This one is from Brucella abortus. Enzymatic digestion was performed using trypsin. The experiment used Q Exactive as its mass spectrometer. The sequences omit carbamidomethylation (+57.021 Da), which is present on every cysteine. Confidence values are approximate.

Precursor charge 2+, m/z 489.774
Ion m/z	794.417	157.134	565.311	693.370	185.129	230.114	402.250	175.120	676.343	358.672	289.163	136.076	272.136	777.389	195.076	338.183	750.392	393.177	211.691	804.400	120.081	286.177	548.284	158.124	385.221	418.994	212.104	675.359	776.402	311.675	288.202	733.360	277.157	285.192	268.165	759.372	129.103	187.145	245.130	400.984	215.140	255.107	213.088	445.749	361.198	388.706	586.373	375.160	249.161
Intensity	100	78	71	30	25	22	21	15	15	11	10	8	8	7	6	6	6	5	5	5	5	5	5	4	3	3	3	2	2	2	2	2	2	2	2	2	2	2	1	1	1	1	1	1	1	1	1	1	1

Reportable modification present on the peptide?
No modifications to list.

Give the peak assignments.
175.120 -> y1 +R | 289.163 -> y2 +N | 402.250 -> y3 +L | 565.311 -> y4 +Y | 693.370 -> y5 +Q | 794.417 -> y6 +T | 185.129 -> b2 +AI | 286.177 -> b3 +T | 272.136 -> y2-NH3 | 385.221 -> y3-NH3 | 548.284 -> y4-NH3 | 676.343 -> y5-NH3 | 776.402 -> y6-H2O | 777.389 -> y6-NH3 | 388.706 -> y6-H2O^2+ | 268.165 -> b3-H2O | 157.134 -> a2 | 187.145 -> int. IT-CO | 212.104 -> int. TQ-H2O | 215.140 -> int. IT | 230.114 -> int. TQ | 249.161 -> int. YL-CO | 277.157 -> int. YL | 393.177 -> int. TQY | 136.076 -> imm Y

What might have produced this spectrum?
AITQYLNR
Probability correct: 0.99

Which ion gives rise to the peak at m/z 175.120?
Ion y1 is the peak at m/z 175.120: the last residue (R), charge 1+.